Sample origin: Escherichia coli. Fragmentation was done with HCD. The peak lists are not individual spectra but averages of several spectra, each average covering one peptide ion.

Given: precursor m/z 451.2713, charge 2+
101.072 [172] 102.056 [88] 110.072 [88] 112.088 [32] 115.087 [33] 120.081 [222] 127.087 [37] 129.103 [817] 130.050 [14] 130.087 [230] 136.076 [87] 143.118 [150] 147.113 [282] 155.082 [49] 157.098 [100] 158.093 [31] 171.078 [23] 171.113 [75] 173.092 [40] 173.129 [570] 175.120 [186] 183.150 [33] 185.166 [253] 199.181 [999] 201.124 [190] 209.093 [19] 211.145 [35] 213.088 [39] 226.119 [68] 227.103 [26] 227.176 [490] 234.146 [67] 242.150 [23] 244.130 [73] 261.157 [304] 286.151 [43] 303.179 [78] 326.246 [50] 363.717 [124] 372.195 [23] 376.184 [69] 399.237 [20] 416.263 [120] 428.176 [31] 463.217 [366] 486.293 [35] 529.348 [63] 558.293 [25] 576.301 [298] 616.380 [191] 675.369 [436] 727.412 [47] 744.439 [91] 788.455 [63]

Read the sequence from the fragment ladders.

The neutral mass of the precursor (m/z 451.2713, 2+) is 900.528 Da.

Series: y; read from: C-terminus; start: water plus a proton (19.018):
y1 147.113: +128.095 = K
y2 261.157: +114.044 = N
y3 376.184: +115.027 = D
y4 463.217: +87.033 = S
y5 576.301: +113.084 = L/I
y6 675.369: +99.068 = V
y7 788.455: +113.086 = L/I
MH+ minus the last y ion: 113.08 = L/I

The b series goes from the N-terminus, and its starting value is a proton (1.007):
b2 227.176: +226.169 = maybe L/I + L/I
b3 326.246: +99.070 = V

Peptide matched to the spectrum: LLVISDNK, computed mass 900.528 Da. Telling L from I takes more than these masses.

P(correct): 99%
Interpreted peaks: 199.181 is a2, 129.103 is y1-18, 173.129 is internal-IS-28, 227.176 is b2, 675.369 is y6, 463.217 is y4, 261.157 is y2, 576.301 is y5, 147.113 is y1, 130.087 is y1-17, 201.124 is internal-IS, 244.130 is y2-17, 376.184 is y3, 788.455 is y7, 326.246 is b3, 558.293 is y5-18